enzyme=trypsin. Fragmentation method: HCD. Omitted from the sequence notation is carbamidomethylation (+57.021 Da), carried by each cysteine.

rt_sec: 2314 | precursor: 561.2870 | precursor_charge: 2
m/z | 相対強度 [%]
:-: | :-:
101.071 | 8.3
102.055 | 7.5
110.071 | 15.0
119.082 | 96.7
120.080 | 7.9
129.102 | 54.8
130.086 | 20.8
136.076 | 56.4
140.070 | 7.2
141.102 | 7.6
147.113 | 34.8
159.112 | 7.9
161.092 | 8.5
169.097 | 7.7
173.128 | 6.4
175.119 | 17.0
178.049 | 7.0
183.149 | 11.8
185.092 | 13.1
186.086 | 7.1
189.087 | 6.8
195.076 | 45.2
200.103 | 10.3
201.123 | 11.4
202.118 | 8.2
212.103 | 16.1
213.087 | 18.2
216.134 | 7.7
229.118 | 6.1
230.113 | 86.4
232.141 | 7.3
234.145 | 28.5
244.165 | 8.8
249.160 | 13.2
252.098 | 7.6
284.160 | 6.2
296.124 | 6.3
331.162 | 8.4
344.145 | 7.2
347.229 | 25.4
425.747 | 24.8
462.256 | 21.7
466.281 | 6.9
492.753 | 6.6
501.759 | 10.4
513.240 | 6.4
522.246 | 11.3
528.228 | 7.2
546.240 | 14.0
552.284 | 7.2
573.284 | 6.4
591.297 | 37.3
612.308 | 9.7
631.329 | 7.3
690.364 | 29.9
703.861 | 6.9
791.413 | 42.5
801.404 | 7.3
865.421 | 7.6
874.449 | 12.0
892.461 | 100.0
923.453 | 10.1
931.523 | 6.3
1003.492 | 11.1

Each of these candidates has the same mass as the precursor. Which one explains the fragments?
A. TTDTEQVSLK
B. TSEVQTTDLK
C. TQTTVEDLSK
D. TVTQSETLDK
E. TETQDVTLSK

Option C. Per candidate, the matched b and y ions number 2 for A, 2 for B, 10 for C, 2 for D and 3 for E.

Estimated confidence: very high, 99%
Fragment ions:
101.071  immonium Q
102.055  immonium E
129.102  y1-H2O
130.086  y1-NH3
147.113  y1
173.128  int TV-CO
201.123  int TV
202.118  a2
212.103  b2-H2O
213.087  b2-NH3
216.134  y2-H2O
229.118  int VE
230.113  b2
234.145  y2
331.162  b3
344.145  int VED
347.229  y3
462.256  y4
501.759  y9-H2O++
552.284  precursor-H2O++
573.284  y5-H2O
591.297  y5
690.364  y6
791.413  y7
874.449  y8-H2O
892.461  y8
1003.492  y9-NH3